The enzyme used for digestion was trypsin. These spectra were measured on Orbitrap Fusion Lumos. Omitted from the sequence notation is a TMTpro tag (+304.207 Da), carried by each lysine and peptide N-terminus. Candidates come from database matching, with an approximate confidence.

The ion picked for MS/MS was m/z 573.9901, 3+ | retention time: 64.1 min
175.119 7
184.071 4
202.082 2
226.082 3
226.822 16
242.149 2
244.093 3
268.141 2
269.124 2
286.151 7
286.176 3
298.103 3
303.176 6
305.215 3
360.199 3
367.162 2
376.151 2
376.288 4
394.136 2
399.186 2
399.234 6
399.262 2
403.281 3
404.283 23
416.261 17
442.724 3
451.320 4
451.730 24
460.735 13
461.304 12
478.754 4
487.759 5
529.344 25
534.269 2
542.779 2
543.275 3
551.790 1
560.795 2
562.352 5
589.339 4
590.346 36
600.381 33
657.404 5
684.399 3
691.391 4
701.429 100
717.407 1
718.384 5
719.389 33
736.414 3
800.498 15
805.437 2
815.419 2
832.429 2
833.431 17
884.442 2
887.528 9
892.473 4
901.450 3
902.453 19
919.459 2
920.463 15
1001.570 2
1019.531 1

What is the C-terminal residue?
R, arginine.

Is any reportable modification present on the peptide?
No modifications to list.

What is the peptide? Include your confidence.
VGEENSVTAIIQR, 0.99

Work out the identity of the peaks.
701.429 [y(6)] | 590.346 [b(3)] | 600.381 [y(5)] | 719.389 [b(4)] | 529.344 [y(4)] | 404.283 [b(1)] | 902.453 [b(6)-H2O] | 833.431 [b(5)] | 416.261 [y(3)] | 800.498 [y(7)] | 920.463 [b(6)] | 461.304 [b(2)] | 887.528 [y(8)] | 175.119 [y(1)] | 286.151 [y(2)-NH3] | 303.176 [y(2)] | 399.234 [y(3)-NH3] | 562.352 [a(3)] | 691.391 [a(4)] | 184.071 [internal NS-H2O] | 892.473 [a(6)] | 376.288 [a(1)] | 286.176 [internal TAI] | 226.082 [internal EN-H2O] | 305.215 [whole tag] | 244.093 [internal EN] | 684.399 [y(6)-NH3] | 1001.570 [y(9)] | 815.419 [b(5)-H2O] | 242.149 [internal IQ] | 202.082 [internal NS] | 805.437 [a(5)] | 399.262 [internal TAII] | 1019.531 [b(7)]

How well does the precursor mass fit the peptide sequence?
A theoretical m/z of 573.9902 puts the error at -0.2 ppm.

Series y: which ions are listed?
y1, y2, y3, y4, y5, y6, y7, y8 and y9.

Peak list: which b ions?
b1, b2, b3, b4, b5, b6 and b7.

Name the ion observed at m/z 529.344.
The peak at m/z 529.344 comes from y(4), that is, the last 4 residues (IIQR), charge 1+.